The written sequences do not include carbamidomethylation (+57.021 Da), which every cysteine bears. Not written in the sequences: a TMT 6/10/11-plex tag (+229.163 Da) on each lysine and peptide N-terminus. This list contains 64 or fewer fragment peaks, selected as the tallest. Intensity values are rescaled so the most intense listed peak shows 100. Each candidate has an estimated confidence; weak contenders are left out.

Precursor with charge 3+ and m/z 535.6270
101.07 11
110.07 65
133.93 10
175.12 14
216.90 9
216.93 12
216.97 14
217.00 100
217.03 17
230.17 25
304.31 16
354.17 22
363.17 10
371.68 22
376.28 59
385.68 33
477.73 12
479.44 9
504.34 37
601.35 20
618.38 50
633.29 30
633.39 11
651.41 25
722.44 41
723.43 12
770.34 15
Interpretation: ECNHLAFQK
Est. probability: 0.99
Matched intensity: 52%
Bonds covered: 6 of 8
Precursor neutral mass: 1603.859 Da
Order not shown by the fragments: E1-N3
Peaks accounted for:
376.28	y(1) +K
504.34	y(2) +Q
651.41	y(3) +F
722.44	y(4) +A
633.29	b(3) +ECN
770.34	b(4) +H
385.68	b(4)++
477.73	b(6)++ +LA
633.39	y(3)-H2O
101.07	immonium Q
110.07	immonium H
230.17	tag ion

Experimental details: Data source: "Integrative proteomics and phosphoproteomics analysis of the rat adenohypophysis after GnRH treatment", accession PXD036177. Sample origin: Rattus norvegicus. Digested with trypsin. The instrument was Q Exactive HF, and the fragmentation method was HCD.